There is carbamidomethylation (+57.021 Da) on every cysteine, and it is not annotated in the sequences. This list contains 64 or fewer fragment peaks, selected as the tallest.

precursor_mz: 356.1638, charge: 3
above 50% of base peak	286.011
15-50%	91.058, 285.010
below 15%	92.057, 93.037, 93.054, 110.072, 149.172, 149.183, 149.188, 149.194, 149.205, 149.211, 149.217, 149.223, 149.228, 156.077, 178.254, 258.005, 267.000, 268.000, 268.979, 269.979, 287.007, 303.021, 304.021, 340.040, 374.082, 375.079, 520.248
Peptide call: SHGQHGSGSGR
Est. probability: 55%
Runners-up: anything else (prob. 45%)
Observed mass: 1065.470 Da
Peaks accounted for: 110.072 = Imm-H, 520.248 = y6

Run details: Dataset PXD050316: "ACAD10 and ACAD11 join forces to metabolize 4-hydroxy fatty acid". Source species: Homo sapiens. Sample conditions: material: cell lysate affinity pull-down; extract: anti-HA pull-down. Digested with trypsin. Precursors were fragmented using HCD; instrument: Orbitrap Fusion Lumos.